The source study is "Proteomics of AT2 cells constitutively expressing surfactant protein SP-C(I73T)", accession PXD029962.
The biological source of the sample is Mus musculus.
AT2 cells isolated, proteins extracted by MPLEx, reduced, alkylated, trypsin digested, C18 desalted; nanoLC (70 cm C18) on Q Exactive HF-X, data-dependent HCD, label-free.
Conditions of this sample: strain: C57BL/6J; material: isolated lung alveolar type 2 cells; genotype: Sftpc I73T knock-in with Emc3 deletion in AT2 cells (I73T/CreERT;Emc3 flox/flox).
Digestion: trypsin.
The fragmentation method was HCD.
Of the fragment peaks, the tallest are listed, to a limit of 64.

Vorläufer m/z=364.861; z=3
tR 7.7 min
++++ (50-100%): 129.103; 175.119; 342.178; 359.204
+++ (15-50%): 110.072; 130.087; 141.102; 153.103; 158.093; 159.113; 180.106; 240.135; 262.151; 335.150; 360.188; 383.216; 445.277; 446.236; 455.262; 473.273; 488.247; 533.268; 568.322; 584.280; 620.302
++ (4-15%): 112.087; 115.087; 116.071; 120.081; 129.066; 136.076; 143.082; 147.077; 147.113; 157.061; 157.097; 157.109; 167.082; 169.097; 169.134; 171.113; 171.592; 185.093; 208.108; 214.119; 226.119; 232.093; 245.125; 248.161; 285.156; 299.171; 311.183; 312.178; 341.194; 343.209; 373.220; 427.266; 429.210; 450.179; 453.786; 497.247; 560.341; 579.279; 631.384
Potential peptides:
* KSGSISSSPSR | secure, 99%
Modified residues: none | Formula: C43H77N15O18 | Calculated monoisotopic mass: 1091.5571 Da | Protein: Delta(14)-sterol reductase LBR (Lbr, Q3U9G9) | Order taken from the database: K1-S4
Peak labels: y3 359.204, y1 175.119, b4-H2O 342.178, y4 446.236, y5 533.268, y3++ 180.106, y2 262.151, b4 360.188, y6 620.302, b5 473.273, y1-NH3 158.093, a5 445.277, b5-H2O 455.262, SP internal 185.093, SP-H2O internal 167.082, y2-NH3 245.125, b4-H2O++ 171.592, SP-CO internal 157.097, y3-H2O 341.194, SGS internal 232.093, y4-NH3 429.210, imm. R-NH3 112.087, y1-H2O 157.109